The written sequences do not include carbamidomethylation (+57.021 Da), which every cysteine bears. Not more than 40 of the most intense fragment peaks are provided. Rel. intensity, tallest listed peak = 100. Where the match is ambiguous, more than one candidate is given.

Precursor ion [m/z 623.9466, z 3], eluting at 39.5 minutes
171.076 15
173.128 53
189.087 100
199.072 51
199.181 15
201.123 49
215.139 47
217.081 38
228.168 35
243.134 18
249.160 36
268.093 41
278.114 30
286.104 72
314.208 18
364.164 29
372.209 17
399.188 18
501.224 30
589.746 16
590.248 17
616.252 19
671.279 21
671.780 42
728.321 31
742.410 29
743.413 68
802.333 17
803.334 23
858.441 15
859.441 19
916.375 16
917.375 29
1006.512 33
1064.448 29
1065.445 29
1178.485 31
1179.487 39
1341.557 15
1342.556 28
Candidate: DTSLLYNFNWDHCGK 0.90
Formula: C83H116N22O26S | Precursor mass error: +1.5 ppm | Share of listed intensity explained: 32% | Bonds covered: 6 of 14 | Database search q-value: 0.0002 | Precursor neutral mass: 1868.818 Da | Order not fixed by the main ion series: D1-T2, S3-F8, C13-K15
Peak identities:
189.087	a2
199.072	b2-H2O
217.081	b2
286.104	b3-H2O
314.208	SLL internal
364.164	y3
399.188	b4-H2O
501.224	y4
616.252	y5
802.333	y6
916.375	y7

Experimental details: Species sampled: Equus caballus. Conditions of this sample: material: seminal plasma. The proteins had been digested by trypsin. The instrument was Q Exactive HF, and the fragmentation method was HCD.